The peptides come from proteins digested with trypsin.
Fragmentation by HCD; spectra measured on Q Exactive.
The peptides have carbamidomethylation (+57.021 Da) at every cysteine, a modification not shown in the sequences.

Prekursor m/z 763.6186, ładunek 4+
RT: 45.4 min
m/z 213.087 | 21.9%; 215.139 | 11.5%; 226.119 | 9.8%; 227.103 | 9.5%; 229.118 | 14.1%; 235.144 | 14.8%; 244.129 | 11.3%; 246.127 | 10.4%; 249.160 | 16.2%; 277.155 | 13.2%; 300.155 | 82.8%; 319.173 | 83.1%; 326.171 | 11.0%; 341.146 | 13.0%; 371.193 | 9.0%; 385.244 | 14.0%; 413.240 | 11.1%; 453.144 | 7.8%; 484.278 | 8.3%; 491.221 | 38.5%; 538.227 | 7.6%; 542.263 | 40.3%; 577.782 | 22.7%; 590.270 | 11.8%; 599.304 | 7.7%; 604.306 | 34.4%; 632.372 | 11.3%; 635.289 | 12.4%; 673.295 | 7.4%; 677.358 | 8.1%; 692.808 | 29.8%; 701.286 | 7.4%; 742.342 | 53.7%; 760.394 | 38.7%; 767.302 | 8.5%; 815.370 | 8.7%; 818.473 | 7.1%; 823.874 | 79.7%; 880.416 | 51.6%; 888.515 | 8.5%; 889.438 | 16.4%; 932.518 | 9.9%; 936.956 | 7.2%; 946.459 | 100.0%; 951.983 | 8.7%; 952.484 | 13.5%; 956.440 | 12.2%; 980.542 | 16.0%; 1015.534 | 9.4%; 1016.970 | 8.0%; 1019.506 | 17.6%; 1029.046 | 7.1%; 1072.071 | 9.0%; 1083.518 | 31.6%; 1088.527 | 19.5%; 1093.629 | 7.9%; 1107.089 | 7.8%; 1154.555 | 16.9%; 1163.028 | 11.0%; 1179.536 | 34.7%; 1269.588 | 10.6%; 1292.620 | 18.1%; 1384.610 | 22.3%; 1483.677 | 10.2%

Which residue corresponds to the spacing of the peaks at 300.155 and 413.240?
A gap of 113.085 fits leucine or isoleucine (L/I), residue mass 113.084.

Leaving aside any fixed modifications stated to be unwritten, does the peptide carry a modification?
Yes, the peptide carries deamidation on Q9.

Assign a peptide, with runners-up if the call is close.
LADLADKYQ[Deamidated]CILYVDDAHGEGVLGDSGR
Probability correct: 0.98

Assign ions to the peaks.
319.17 [y3+] | 491.22 [y5+] | 604.31 [y6+] | 760.39 [y8+] | 889.44 [y9+] | 946.46 [y10+] | 1083.52 [y11+] | 542.26 [y11++] | 1154.56 [y12+] | 577.78 [y12++] | 1269.59 [y13+] | 635.29 [y13++] | 1384.61 [y14+] | 692.81 [y14++] | 1483.68 [y15+] | 742.34 [y15++] | 823.87 [y16++] | 880.42 [y17++] | 936.96 [y18++] | 1016.97 [y19++] | 1163.03 [y21++] | 956.44 [y26+++] | 300.16 [b3+] | 413.24 [b4+] | 484.28 [b5+] | 599.30 [b6+] | 1019.51 [b9+] | 1179.54 [b10+] | 590.27 [b10++] | 1292.62 [b11+] | 385.24 [a4+] | 229.12 [internal DL] | 244.13 [internal DK] | 249.16 [internal LY-CO] | 277.16 [internal LY] | 371.19 [internal ADLA] | 453.14 [internal YQ[Deamidated]C]

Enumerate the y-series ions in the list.
y3, y5, y6, y8, y9, y10, y11, y12, y13, y14, y15, y16, y17, y18, y19, y21 and y26.

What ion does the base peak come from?
The identity of the m/z 946.459 peak is y10+: the last 10 residues (GEGVLGDSGR), charge 1+.

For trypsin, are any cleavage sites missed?
Uncut after K7; total 1.

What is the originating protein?
8-amino-7-oxononanoate synthase (COPRO5265_1289, B5Y9Z4, Coprothermobacter proteolyticus), residues 191 to 218.